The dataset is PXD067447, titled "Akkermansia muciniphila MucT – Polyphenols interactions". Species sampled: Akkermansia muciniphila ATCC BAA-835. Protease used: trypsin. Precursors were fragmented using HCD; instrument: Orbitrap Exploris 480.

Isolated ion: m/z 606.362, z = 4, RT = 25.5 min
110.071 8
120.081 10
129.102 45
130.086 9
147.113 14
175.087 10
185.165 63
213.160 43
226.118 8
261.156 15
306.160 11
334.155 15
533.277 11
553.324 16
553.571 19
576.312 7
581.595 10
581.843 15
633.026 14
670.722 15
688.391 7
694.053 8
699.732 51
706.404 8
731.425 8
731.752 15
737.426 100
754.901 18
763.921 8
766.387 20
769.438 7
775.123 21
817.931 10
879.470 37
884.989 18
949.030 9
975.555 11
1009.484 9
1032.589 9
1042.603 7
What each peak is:
y1	147.113
y2	261.156
y9	1042.603
y12 2+	706.404
y13 2+	763.921
y15 2+	884.989
y16 2+	949.030
y16 3+	633.026
y17 3+	670.722
y18 3+	699.732
y19 3+	737.426
y19 4+	553.324
y20 3+	775.123
y20 4+	581.595
b2	213.160
b17 2+	975.555
y1-H2O	129.102
y1-NH3	130.086
a2	185.165
y19 4+ M+1	553.571
y20 4+ M+1	581.843
Leading candidate: VLLSLKNKDQQIQLGRDIVNK
Estimated probability: 0.99
Modified residues: none; Elemental formula: C106H188N32O32; Backbone bonds with an ion: 12 of 20; Protein match: ParB-like partition protein (Amuc_0133, B2ULT3); Location: 191-211; Taxon: Akkermansia muciniphila; Order not shown by the fragments: N7-K8, Q10-I12, Q13-D17, I18-V19